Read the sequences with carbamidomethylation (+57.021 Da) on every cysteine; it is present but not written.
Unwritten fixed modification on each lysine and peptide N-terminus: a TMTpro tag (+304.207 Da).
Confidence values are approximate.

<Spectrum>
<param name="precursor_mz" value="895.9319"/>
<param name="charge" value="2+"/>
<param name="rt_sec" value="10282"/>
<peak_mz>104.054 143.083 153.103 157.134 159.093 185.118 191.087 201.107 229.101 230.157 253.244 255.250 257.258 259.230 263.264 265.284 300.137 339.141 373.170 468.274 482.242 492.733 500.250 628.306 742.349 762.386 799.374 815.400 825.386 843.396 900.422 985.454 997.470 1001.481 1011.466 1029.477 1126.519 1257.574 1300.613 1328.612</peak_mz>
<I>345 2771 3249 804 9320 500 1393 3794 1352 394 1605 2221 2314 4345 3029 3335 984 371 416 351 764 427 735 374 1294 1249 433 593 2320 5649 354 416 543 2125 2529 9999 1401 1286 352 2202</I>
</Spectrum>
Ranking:
- YCNTWPMAISML (confidence 99%)
Modified residues: only the fixed ones
Formula: C74[13C]7H124N16[15N]2O21S3
Monoisotopic mass: 1789.8526 Da
Explained intensity: 62%
Backbone bonds with an ion: 8 of 11
Organism: Cricetulus griseus
Specificity: one end was not made by the enzyme
What each peak is:
imm M 104.054
imm W 159.093
int. PM-CO 201.107
int. PM 229.101
int. PMA 300.137
b1 468.274
int. PMAIS 500.250
b2 628.306
b3 742.349
y7 762.386
a4 815.400
b4-H2O 825.386
b4 843.396
a5 1001.481
b5-H2O 1011.466
b5 1029.477
b6 1126.519
b7 1257.574
a8 1300.613
b8 1328.612

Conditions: Derived from Cricetulus griseus. The sample: run type: fraction series; strain: CHO-K1 GS; material: cells; extract: tryptic peptides, high pH reversed-phase fraction; fraction: fraction 4. Cleavage enzyme: trypsin. The mass spectrometer was timsTOF Pro.